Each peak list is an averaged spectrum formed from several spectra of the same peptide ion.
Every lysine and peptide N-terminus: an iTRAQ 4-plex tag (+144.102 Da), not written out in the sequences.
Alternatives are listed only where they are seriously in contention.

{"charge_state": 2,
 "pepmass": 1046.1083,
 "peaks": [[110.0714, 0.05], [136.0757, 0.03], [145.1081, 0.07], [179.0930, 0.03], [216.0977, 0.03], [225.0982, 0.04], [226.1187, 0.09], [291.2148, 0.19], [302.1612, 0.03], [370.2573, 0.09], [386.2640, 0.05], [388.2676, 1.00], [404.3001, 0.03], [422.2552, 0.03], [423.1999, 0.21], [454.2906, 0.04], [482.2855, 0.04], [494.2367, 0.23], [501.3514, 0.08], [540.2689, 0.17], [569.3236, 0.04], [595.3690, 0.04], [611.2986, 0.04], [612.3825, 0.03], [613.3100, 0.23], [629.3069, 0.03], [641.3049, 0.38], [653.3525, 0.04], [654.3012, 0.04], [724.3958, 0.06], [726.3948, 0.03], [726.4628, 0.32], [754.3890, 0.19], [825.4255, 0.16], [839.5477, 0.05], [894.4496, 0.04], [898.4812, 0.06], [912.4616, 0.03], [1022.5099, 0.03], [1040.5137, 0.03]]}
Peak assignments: 291.21 [y1] | 388.27 [y2] | 501.35 [y3] | 726.46 [y5] | 839.55 [y6] | 423.20 [b2] | 494.24 [b3] | 641.30 [b4] | 754.39 [b5] | 825.43 [b6] | 912.46 [b7] | 1040.51 [b8] | 370.26 [y2-H2O] | 612.38 [y4-NH3] | 894.45 [b7-H2O] | 1022.51 [b8-H2O] | 613.31 [a4] | 726.39 [a5] | 216.10 [internal SQ] | 226.12 [internal PQ] | 136.08 [immonium Y] | 145.11 [tag ion]
Rank 1: YDAFLASQVILPQIPK
Estimated confidence: 99%
Modified residues: only the fixed ones; Explained intensity: 81%; Residues the ladder does not order: Y1-D2, V9-I10, P12-Q13

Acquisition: Sample organism: Plasmodium falciparum. Dissociation method: HCD.